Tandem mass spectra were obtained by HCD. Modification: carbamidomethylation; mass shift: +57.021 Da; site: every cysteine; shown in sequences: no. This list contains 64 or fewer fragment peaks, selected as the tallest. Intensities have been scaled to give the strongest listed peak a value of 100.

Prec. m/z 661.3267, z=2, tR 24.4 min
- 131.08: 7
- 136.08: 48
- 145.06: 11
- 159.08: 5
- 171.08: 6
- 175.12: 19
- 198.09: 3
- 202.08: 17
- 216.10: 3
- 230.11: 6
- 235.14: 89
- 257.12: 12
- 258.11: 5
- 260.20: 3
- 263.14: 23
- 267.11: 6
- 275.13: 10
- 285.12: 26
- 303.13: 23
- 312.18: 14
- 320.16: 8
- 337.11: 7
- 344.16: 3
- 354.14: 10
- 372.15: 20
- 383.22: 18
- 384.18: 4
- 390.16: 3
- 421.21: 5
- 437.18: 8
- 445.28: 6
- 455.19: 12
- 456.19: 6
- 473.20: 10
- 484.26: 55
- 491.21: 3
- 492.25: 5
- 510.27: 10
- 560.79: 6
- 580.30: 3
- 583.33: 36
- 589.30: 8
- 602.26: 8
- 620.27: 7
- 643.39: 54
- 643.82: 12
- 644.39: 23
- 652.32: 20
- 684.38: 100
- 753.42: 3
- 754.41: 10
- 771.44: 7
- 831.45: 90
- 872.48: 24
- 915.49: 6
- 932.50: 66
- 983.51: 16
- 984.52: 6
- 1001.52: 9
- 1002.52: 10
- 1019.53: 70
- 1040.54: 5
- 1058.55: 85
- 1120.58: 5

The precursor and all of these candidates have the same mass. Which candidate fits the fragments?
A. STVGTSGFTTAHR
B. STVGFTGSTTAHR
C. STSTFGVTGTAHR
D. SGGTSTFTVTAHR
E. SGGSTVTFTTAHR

D, SGGTSTFTVTAHR. Counting the matched b and y ions gives 4 for A, 5 for B, 4 for C, 18 for D and 11 for E.

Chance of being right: 0.99
Interpreted peaks:
* 131.08 = GT-CO internal
* 145.06 = b2
* 159.08 = GT internal
* 175.12 = y1
* 198.09 = GGT-H2O internal
* 202.08 = b3
* 216.10 = GGT internal
* 275.13 = a4
* 285.12 = b4-H2O
* 303.13 = b4
* 312.18 = y2
* 372.15 = b5-H2O
* 383.22 = y3
* 390.16 = b5
* 473.20 = b6-H2O
* 484.26 = y4
* 491.21 = b6
* 510.27 = y9^2
* 560.79 = y10^2
* 580.30 = y11-H2O^2
* 583.33 = y5
* 589.30 = y11^2
* 620.27 = b7-H2O
* 652.32 = p-H2O^2
* 684.38 = y6
* 831.45 = y7
* 932.50 = y8
* 1001.52 = y9-H2O
* 1002.52 = y9-H2O 13C
* 1019.53 = y9
* 1120.58 = y10